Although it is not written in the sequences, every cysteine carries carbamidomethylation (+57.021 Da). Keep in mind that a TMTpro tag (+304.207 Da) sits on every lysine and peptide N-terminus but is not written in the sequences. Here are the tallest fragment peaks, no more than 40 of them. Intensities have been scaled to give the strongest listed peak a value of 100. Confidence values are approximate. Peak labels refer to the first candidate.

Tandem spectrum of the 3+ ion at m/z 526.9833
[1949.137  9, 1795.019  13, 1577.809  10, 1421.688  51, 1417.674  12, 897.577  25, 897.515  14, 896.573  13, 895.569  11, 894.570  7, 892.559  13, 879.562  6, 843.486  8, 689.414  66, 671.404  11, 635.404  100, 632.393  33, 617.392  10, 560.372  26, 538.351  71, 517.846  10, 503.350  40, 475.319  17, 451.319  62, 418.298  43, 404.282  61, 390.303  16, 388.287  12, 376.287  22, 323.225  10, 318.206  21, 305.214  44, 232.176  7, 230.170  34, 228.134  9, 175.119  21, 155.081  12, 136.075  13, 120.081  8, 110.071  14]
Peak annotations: 451.32 y1 +K, 538.35 y2 +S, 635.40 y3 +P, 318.21 y3(2+), 404.28 b1 +V, 503.35 b2 +V, 632.39 b3 +E, 689.41 b4 +G, 843.49 b6 +PG, 617.39 y3-H2O, 671.40 b4-H2O, 376.29 a1, 155.08 int(GP), 305.21 tag ion
Top hit: VVEGPGTPSK (very strong)
Modifications: only the fixed ones
Mass error: +0.4 ppm
Intensity explained: 57%
Cleavages seen: 8 of 9
From protein: Dermatan-sulfate epimerase (Dse, Q8BLI4)
Residues: 351-360
Protein's organism: Mus musculus
Precursor neutral mass: 1577.928 Da
Residues the ladder does not order: P5-G6

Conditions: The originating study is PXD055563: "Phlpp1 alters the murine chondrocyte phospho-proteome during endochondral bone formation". The sample under study is from Mus musculus. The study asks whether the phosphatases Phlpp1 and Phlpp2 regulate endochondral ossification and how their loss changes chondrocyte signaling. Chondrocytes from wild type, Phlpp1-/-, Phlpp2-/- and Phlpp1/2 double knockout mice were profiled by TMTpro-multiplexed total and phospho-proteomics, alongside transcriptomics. Sample details: material: chondrocytes; extract: total protein (unenriched); fraction: 05. The enzyme used for digestion was trypsin. The measurements were made on Orbitrap Fusion Lumos.